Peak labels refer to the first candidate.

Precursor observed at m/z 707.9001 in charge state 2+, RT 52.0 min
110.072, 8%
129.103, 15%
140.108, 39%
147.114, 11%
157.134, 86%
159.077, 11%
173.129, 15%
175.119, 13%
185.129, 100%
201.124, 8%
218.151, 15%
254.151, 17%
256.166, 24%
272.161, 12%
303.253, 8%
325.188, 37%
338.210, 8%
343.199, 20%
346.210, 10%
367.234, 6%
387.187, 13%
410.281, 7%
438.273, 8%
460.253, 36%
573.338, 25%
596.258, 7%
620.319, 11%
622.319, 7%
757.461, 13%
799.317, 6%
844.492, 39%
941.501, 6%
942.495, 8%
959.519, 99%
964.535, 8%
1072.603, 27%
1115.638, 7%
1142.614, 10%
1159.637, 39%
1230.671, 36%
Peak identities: 147.114 -> y1 | 218.151 -> y2 | 346.210 -> y3 | 460.253 -> y4 | 573.338 -> y5 | 757.461 -> y6 | 844.492 -> y7 | 959.519 -> y8 | 1072.603 -> y9 | 1159.637 -> y10 | 1230.671 -> y11 | 185.129 -> b2 | 256.166 -> b3 | 343.199 -> b4 | 129.103 -> y1-18 | 201.124 -> y2-17 | 941.501 -> y8-18 | 942.495 -> y8-17 | 1142.614 -> y10-17 | 325.188 -> b4-18 | 438.273 -> b5-18 | 157.134 -> a2 | 159.077 -> internal AS | 254.151 -> internal SK[Propionyl]-18 | 272.161 -> internal SK[Propionyl] | 387.187 -> internal DSK[Propionyl]
Putative peptide: ALASIDSK[Propionyl]LNQAK (confidence 90%)
Precursor mass error: +2.1 ppm; Bond coverage: 11 of 12; Organism: Homo sapiens

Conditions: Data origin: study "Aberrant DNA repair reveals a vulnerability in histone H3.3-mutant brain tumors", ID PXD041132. Sample origin: Homo sapiens. Recorded for this sample: strain: U2OS; material: cells (histone gel bands from total extract). enzyme=trypsin. The instrument in this experiment was Q Exactive HF; ions were fragmented by HCD.